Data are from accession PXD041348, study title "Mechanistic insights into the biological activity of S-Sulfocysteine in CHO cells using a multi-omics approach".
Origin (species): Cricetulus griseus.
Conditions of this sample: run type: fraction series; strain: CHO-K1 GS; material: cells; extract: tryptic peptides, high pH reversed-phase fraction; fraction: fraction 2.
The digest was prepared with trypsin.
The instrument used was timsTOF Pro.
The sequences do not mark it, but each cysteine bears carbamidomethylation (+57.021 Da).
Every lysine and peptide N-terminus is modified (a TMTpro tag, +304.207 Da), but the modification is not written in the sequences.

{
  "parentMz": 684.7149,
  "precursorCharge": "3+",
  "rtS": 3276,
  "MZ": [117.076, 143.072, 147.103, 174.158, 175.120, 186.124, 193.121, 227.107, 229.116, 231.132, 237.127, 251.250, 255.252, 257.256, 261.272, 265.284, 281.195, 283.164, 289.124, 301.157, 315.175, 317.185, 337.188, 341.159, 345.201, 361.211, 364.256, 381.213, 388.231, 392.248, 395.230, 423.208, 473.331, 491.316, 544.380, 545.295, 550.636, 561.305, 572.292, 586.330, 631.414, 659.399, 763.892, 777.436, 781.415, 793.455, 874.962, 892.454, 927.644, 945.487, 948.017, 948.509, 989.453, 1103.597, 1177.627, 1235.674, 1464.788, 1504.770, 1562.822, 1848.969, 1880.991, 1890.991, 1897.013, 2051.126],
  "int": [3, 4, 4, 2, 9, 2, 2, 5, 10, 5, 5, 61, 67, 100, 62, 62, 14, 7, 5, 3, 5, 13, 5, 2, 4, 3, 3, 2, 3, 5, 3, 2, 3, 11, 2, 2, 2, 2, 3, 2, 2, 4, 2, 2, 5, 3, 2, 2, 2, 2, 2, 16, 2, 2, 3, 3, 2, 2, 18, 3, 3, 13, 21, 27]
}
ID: SVPAASGGGDKEAAAR
ID confidence: 90%
Other contenders: none close
Modified residues: only the fixed ones; Theoretical neutral mass: 2051.1257 Da; Explained intensity: 8%; Bond coverage: 8 of 15
What each peak is:
y1 175.120
a1 364.256
y4 388.231
b1 392.248
b2 491.316
y8++ 561.305
a4 631.414
b4 659.399
y14++ 781.415
y8-H2O 1103.597
y10 1235.674
y13 1464.788